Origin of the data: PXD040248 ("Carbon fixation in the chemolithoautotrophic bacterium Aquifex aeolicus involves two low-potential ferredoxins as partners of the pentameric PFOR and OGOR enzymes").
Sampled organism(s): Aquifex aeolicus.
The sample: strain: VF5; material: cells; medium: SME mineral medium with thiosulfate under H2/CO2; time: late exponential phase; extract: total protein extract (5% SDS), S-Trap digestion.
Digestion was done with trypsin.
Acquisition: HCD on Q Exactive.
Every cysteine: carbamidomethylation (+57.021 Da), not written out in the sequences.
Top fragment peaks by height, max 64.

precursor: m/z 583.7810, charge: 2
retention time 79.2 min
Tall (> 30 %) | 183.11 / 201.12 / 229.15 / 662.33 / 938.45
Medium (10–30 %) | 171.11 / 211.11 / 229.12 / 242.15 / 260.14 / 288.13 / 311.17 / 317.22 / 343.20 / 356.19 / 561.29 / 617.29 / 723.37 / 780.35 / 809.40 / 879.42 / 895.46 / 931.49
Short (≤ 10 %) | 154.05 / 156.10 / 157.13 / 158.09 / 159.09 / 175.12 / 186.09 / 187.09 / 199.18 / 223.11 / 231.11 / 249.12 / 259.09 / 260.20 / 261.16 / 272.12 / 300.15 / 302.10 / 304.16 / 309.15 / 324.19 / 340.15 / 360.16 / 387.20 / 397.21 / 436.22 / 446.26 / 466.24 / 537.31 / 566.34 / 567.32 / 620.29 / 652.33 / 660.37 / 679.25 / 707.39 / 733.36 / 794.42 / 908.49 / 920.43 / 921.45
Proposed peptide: EVEFTDEGIK - confident
Modified residues: none | Monoisotopic mass: 1165.5503 Da | Precursor mass error: -2.4 ppm | Explained intensity: 32% | Bond coverage: 7 of 9 | Protein: Transcription termination/antitermination protein NusA (nusA, O66618) | Species: Aquifex aeolicus | Specificity: one end was not made by the enzyme | Residues whose order the peaks leave open: E1-V2, I9-K10
Ions assigned:
201.12: a2
662.33: y6
938.45: y8
809.40: y7
211.11: b2-18
229.12: b2
561.29: y5
317.22: y3
446.26: y4
920.43: y8-18
340.15: b3-18
302.10: internal DEG
300.15: internal EGI
260.20: y2